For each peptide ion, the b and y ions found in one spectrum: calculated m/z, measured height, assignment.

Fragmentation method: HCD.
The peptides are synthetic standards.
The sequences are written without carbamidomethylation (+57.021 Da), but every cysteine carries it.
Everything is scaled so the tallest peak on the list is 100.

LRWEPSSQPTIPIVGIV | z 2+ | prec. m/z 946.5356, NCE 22
mz: 231.17, int: 5 "y2"
mz: 288.19, int: 3 "y3"
mz: 387.26, int: 16 "y4"
mz: 585.31, int: 11 "b4"
mz: 591.80, int: 2 "b10^2+"
mz: 597.40, int: 100 "y6"
mz: 648.34, int: 13 "b11^2+"
mz: 696.87, int: 9 "b12^2+"
mz: 710.48, int: 3 "y7"
mz: 753.41, int: 15 "b13^2+"
mz: 769.40, int: 1 "b6"
mz: 802.94, int: 38 "b14^2+"
mz: 831.45, int: 71 "b15^2+"
mz: 856.43, int: 3 "b7"
mz: 888.00, int: 62 "b16^2+"
mz: 908.58, int: 19 "y9"
mz: 984.49, int: 29 "b8"
mz: 1036.64, int: 2 "y10"
mz: 1182.59, int: 3 "b10"
mz: 1295.67, int: 81 "b11"
mz: 1307.76, int: 4 "y13"
mz: 1505.81, int: 10 "b13"
mz: 1604.88, int: 3 "b14"
mz: 1661.90, int: 3 "b15"

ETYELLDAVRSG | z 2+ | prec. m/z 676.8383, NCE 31
mz: 163.07, int: 2 "y2"
mz: 231.10, int: 14 "b2"
mz: 319.17, int: 25 "y3"
mz: 394.16, int: 11 "b3"
mz: 418.24, int: 17 "y4"
mz: 489.28, int: 42 "y5"
mz: 523.20, int: 12 "b4"
mz: 604.30, int: 92 "y6"
mz: 636.29, int: 5 "b5"
mz: 717.39, int: 100 "y7"
mz: 830.47, int: 71 "y8"
mz: 959.52, int: 36 "y9"
mz: 1122.58, int: 29 "y10"

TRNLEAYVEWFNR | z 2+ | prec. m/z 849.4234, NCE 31
mz: 175.12, int: 100 "y1"
mz: 622.31, int: 100 "y4"
mz: 1076.54, int: 100 "b9"
mz: 1084.52, int: 50 "y8"

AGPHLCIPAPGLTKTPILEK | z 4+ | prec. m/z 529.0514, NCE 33
mz: 129.07, int: 2 "b2"
mz: 147.11, int: 9 "y1"
mz: 226.12, int: 1 "b3"
mz: 276.16, int: 7 "y2"
mz: 300.19, int: 4 "y5^2+"
mz: 318.65, int: 8 "b6^2+"
mz: 363.18, int: 3 "b4"
mz: 375.19, int: 2 "b7^2+"
mz: 389.24, int: 7 "y3"
mz: 399.58, int: 2 "y11^3+"
mz: 423.72, int: 3 "b8^2+"
mz: 455.61, int: 5 "y13^3+"
mz: 476.26, int: 9 "b5"
mz: 521.83, int: 3 "y9^2+"
mz: 550.34, int: 9 "y10^2+"
mz: 598.87, int: 100 "y11^2+"
mz: 599.38, int: 79 "y5"
mz: 634.38, int: 14 "y12^2+"
mz: 636.29, int: 47 "b6"
mz: 682.91, int: 26 "y13^2+"
mz: 700.42, int: 11 "y6"
mz: 749.38, int: 19 "b7"
mz: 828.52, int: 6 "y7"
mz: 917.47, int: 2 "b9"
mz: 929.57, int: 11 "y8"
mz: 1042.65, int: 2 "y9"
mz: 1099.67, int: 4 "y10"
mz: 1196.72, int: 7 "y11"

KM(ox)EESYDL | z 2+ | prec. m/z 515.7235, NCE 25
mz: 132.10, int: 62 "y1"
mz: 247.13, int: 66 "y2"
mz: 276.14, int: 4 "b2"
mz: 392.66, int: 3 "b6^2+"
mz: 405.18, int: 4 "b3"
mz: 410.19, int: 4 "y3"
mz: 450.18, int: 22 "b7^2+"
mz: 497.22, int: 2 "y4"
mz: 534.22, int: 12 "b4"
mz: 621.25, int: 30 "b5"
mz: 784.32, int: 54 "b6"
mz: 899.35, int: 100 "b7"

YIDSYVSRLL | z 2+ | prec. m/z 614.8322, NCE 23
mz: 132.10, int: 2 "y1"
mz: 245.19, int: 5 "y2"
mz: 277.15, int: 31 "b2"
mz: 392.18, int: 12 "b3"
mz: 401.29, int: 4 "y3"
mz: 479.21, int: 6 "b4"
mz: 488.32, int: 17 "y4"
mz: 492.74, int: 14 "b8^2+"
mz: 533.30, int: 1 "y9^2+"
mz: 549.28, int: 7 "b9^2+"
mz: 587.39, int: 29 "y5"
mz: 642.28, int: 4 "b5"
mz: 741.35, int: 4 "b6"
mz: 750.45, int: 16 "y6"
mz: 837.48, int: 18 "y7"
mz: 952.51, int: 100 "y8"
mz: 984.48, int: 9 "b8"
mz: 1065.59, int: 5 "y9"
mz: 1097.56, int: 3 "b9"

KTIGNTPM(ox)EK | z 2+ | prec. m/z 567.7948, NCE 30
mz: 147.11, int: 35 "y1"
mz: 230.15, int: 31 "b2"
mz: 276.16, int: 12 "y2"
mz: 343.23, int: 13 "b3"
mz: 503.75, int: 4 "y9^2+"
mz: 520.24, int: 60 "y4"
mz: 615.35, int: 13 "b6"
mz: 621.29, int: 21 "y5"
mz: 735.33, int: 17 "y6"
mz: 792.36, int: 98 "y7"
mz: 859.43, int: 10 "b8"
mz: 905.44, int: 100 "y8"
mz: 988.48, int: 25 "b9"
mz: 1006.49, int: 100 "y9"

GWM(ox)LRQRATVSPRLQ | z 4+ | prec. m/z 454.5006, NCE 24
mz: 147.08, int: 5 "y1"
mz: 244.11, int: 12 "b2"
mz: 257.16, int: 13 "y4^2+"
mz: 260.16, int: 2 "y2"
mz: 300.68, int: 8 "y5^2+"
mz: 372.86, int: 5 "b9^3+"
mz: 416.26, int: 4 "y3"
mz: 434.90, int: 7 "b11^3+"
mz: 437.92, int: 3 "y11^3+"
mz: 475.62, int: 11 "y12^3+"
mz: 513.31, int: 71 "y4"
mz: 519.28, int: 15 "b13^3+"
mz: 524.63, int: 100 "y13^3+"
mz: 556.98, int: 5 "b14^3+"
mz: 558.79, int: 30 "b9^2+"
mz: 578.33, int: 1 "y10^2+"
mz: 586.66, int: 12 "y14^3+"
mz: 600.35, int: 20 "y5"
mz: 608.32, int: 63 "b10^2+"
mz: 651.84, int: 10 "b11^2+"